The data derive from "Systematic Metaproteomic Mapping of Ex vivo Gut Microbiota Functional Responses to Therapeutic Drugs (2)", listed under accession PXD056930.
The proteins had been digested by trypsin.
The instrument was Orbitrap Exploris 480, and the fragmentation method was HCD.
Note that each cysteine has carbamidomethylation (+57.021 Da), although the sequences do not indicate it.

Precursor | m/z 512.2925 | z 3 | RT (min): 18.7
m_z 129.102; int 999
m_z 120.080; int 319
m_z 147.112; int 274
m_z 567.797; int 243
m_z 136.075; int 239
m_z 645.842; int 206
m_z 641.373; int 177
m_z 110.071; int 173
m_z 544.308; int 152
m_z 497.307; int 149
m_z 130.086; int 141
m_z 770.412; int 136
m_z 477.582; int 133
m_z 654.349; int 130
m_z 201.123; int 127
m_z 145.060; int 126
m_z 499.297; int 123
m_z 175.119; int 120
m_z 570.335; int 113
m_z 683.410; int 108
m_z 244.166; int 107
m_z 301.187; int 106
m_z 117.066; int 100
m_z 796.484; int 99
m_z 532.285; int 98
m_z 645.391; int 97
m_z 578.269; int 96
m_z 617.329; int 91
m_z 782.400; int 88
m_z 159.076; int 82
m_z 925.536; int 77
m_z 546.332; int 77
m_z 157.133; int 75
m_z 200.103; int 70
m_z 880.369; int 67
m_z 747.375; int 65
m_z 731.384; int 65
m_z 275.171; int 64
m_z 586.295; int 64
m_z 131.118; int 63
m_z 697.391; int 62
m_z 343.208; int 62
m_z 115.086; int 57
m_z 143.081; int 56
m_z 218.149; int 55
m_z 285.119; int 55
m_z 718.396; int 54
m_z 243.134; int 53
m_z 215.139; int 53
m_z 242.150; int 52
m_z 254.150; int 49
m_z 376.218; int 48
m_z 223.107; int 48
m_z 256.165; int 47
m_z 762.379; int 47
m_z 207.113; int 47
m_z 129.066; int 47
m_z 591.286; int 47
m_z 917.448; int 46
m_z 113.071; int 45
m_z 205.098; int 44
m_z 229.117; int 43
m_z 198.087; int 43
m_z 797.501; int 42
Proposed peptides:
1. VKSTGHEISVPVGPK, 99%
Modifications: none | Theoretical neutral mass: 1533.8515 Da | Error: +2.7 ppm | Bond coverage: 9 of 14 | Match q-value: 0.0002 | Precursor neutral mass: 1533.856 Da | Order taken from the database: S3-H6, S9-V10, P11-V12
Assigned peaks:
110.071 imm(H)
129.102 y1-H2O
130.086 y1-NH3
147.112 y1
244.166 y2
254.150 int. PVG
301.187 y3
497.307 y5
645.842 y13-NH3 2+
654.349 y13 2+
683.410 y7
718.396 y14 2+
796.484 y8
925.536 y9
Probably co-isolated: AALEAAGVPAR/2 at m/z 513.29, with b2 143.081, y1 175.119, b3 256.165, y3 343.208, y5 499.297, y6 570.335, y7 641.373, y8 770.412